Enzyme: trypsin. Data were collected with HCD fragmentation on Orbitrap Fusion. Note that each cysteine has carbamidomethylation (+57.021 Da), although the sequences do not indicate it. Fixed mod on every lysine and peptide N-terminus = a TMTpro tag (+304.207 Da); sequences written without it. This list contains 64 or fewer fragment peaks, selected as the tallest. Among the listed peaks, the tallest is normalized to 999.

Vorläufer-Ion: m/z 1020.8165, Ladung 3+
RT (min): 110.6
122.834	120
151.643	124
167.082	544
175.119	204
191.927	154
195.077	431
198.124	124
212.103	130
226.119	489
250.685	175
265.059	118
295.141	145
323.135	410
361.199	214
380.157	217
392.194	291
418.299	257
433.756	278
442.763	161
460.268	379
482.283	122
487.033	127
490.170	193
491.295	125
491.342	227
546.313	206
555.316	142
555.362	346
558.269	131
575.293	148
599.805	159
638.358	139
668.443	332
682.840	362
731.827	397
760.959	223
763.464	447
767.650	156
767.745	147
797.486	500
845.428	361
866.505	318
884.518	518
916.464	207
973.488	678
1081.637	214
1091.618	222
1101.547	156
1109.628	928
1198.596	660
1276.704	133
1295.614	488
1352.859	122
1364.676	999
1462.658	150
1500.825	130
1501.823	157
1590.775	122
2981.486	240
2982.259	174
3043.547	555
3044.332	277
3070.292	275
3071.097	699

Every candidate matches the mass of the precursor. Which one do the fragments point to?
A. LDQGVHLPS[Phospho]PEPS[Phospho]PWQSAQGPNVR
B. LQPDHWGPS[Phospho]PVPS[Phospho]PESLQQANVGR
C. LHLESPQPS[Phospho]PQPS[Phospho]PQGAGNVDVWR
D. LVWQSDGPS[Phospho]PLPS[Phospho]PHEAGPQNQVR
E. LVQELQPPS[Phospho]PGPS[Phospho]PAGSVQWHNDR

Option C.

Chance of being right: 99%
Assignments: 175.119: y1; 361.199: y2; 460.268: y3; 575.293: y4; 845.428: y7; 916.464: y8; 973.488: y9; 1101.547: y10; 1198.596: y11; 599.805: y11 2+; 1462.658: y13; 731.827: y13 2+; 418.299: b1; 555.362: b2; 668.443: b3; 797.486: b4; 884.518: b5; 442.763: b5 2+; 1109.628: b7; 555.316: b7 2+; 558.269: y4-NH3; 1364.676: y13-H3PO4; 682.840: y13-H3PO4 2+; 866.505: b5-H2O; 433.756: b5-H2O 2+; 482.283: b6-H2O 2+; 1091.618: b7-H2O; 546.313: b7-H2O 2+; 638.358: b9-H3PO4 2+; 1500.825: b11-H3PO4; 1081.637: a7; 198.124: int(PQ-CO); 226.119: int(PQ); 265.059: int(PS[Phospho]); 490.170: int(PQPS[Phospho]); 1501.823: b11-H3PO4 isotope